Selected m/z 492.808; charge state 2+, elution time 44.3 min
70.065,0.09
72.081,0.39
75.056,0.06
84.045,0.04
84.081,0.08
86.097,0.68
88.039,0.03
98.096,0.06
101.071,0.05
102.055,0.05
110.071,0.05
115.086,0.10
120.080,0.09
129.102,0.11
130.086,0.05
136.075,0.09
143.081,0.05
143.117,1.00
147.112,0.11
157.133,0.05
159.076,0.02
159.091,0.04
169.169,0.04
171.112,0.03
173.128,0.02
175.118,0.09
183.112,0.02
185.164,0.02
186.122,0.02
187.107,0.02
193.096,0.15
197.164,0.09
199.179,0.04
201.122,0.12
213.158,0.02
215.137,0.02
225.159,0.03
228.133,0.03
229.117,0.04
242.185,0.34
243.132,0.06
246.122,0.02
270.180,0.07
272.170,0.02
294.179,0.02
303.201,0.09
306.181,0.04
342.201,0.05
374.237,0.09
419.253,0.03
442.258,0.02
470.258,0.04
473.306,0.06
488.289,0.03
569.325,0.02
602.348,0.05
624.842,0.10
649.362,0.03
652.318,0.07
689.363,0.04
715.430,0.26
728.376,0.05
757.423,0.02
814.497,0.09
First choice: (cam)-IVLEVAGVK
Match confidence: fairly confident, 85%
Lower-ranked matches: another sequence or form, doubtful, 15%
PTMs: carbamidomethylation on the N-terminus
Calculated mass: 983.6015 Da
Explained intensity: 68%
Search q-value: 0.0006
Protein: Small ribosomal subunit protein uS5c (rps5, A0T0J5)
Protein's organism: Phaeodactylum tricornutum
Stretches of unproven order: G7-V8
Identified fragments: 147.112 [y1], 303.201 [y3], 374.237 [y4], 473.306 [y5], 602.348 [y6], 715.430 [y7], 814.497 [y8], 171.112 [b1], 270.180 [b2], 129.102 [y1-H2O], 130.086 [y1-NH3], 143.117 [a1], 242.185 [a2], 185.164 [VL-CO internal], 201.122 [EV-CO internal], 213.158 [VL internal], 215.137 [LE-CO internal], 228.133 [VAG internal], 229.117 [EV internal], 243.132 [LE internal], 342.201 [VLE internal], 72.081 [V immonium], 84.045 [E-H2O immonium], 84.081 [K-NH3 immonium], 86.097 [L/I immonium], 102.055 [E immonium]

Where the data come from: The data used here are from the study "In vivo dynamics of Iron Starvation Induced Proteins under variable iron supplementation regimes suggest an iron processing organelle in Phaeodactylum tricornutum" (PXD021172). The sample was obtained from Phaeodactylum tricornutum. The sample: material: cells. Digested with trypsin. MS/MS acquired on Q Exactive Plus.